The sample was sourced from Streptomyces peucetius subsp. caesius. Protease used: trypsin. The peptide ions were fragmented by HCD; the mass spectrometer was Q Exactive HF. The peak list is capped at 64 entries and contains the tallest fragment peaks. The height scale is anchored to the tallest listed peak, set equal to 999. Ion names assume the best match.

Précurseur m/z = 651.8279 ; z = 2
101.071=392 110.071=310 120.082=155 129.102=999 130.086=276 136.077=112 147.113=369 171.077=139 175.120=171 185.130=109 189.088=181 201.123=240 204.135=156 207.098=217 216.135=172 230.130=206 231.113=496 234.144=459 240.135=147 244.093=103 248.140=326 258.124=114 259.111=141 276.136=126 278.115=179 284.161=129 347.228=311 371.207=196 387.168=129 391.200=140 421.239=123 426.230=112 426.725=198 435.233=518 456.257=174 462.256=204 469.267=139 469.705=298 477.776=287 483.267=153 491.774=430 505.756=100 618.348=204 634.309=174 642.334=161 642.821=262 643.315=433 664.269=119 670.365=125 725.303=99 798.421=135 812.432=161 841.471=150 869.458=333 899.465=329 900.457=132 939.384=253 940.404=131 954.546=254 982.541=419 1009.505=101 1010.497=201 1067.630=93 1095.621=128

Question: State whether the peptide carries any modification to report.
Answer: No.

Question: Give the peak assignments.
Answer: {"147.11": "y1", "234.14": "y2", "347.23": "y3", "462.26": "y4", "618.35": "y6", "812.43": "y8", "899.47": "y9", "276.14": "b2", "129.10": "y1-H2O", "130.09": "y1-NH3", "216.14": "y2-H2O", "1009.51": "y10-H2O", "1010.50": "y10-NH3", "505.76": "y10-NH3^2+", "258.12": "b2-H2O", "259.11": "b2-NH3", "387.17": "b3-NH3", "725.30": "b7-NH3", "939.38": "b9-NH3", "469.71": "b9-H2O^2+", "101.07": "a1", "248.14": "a2", "642.82": "p-H2O^2+", "643.32": "p-NH3^2+", "201.12": "internal LS", "110.07": "Imm-H", "120.08": "Imm-F"}

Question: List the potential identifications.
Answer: QFQSGHGVDLSK (0.99)